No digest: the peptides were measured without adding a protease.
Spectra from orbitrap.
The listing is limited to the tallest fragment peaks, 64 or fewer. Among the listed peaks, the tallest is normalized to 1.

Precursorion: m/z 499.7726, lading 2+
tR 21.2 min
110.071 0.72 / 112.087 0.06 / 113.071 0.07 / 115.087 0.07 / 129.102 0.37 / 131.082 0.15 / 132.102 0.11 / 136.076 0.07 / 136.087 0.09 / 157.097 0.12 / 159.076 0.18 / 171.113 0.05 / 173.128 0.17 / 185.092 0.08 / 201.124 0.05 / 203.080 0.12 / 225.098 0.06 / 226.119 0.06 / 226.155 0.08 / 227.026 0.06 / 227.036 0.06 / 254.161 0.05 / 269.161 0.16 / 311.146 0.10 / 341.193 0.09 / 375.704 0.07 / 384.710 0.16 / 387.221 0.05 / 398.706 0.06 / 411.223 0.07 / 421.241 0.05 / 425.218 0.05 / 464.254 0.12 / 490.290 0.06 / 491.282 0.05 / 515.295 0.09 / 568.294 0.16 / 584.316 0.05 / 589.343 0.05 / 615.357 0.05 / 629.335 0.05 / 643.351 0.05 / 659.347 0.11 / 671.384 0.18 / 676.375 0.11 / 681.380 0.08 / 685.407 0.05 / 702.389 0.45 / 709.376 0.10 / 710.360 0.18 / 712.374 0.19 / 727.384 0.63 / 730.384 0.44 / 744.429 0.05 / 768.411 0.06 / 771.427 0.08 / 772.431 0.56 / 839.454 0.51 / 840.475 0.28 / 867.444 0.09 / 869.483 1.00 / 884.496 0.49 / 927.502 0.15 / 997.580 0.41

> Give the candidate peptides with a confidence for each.
ASISRQSHL
Chance of being right: 99%

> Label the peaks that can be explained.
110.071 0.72 [imm H] / 112.087 0.06 [imm R-NH3] / 113.071 0.07 [?] / 115.087 0.07 [?] / 129.102 0.37 [?] / 131.082 0.15 [a2] / 132.102 0.11 [y1] / 136.076 0.07 [?] / 136.087 0.09 [?] / 157.097 0.12 [?] / 159.076 0.18 [b2] / 171.113 0.05 [?] / 173.128 0.17 [?] / 185.092 0.08 [?] / 201.124 0.05 [?] / 203.080 0.12 [?] / 225.098 0.06 [?] / 226.119 0.06 [?] / 226.155 0.08 [?] / 227.026 0.06 [?] / 227.036 0.06 [?] / 254.161 0.05 [?] / 269.161 0.16 [y2] / 311.146 0.10 [?] / 341.193 0.09 [?] / 375.704 0.07 [?] / 384.710 0.16 [?] / 387.221 0.05 [?] / 398.706 0.06 [?] / 411.223 0.07 [?] / 421.241 0.05 [?] / 425.218 0.05 [b8-H2O++] / 464.254 0.12 [y8++] / 490.290 0.06 [?] / 491.282 0.05 [?] / 515.295 0.09 [b5] / 568.294 0.16 [?] / 584.316 0.05 [?] / 589.343 0.05 [?] / 615.357 0.05 [a6] / 629.335 0.05 [?] / 643.351 0.05 [b6] / 659.347 0.11 [?] / 671.384 0.18 [?] / 676.375 0.11 [?] / 681.380 0.08 [?] / 685.407 0.05 [?] / 702.389 0.45 [a7] / 709.376 0.10 [y6-H2O] / 710.360 0.18 [y6-NH3] / 712.374 0.19 [b7-H2O] / 727.384 0.63 [y6] / 730.384 0.44 [b7] / 744.429 0.05 [?] / 768.411 0.06 [?] / 771.427 0.08 [?] / 772.431 0.56 [?] / 839.454 0.51 [a8] / 840.475 0.28 [y7] / 867.444 0.09 [b8] / 869.483 1.00 [?] / 884.496 0.49 [?] / 927.502 0.15 [y8] / 997.580 0.41 [?]

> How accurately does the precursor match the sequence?
Error in ppm: +0.2 (calculated m/z 499.7725).

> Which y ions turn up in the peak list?
y1, y2, y6, y7 and y8.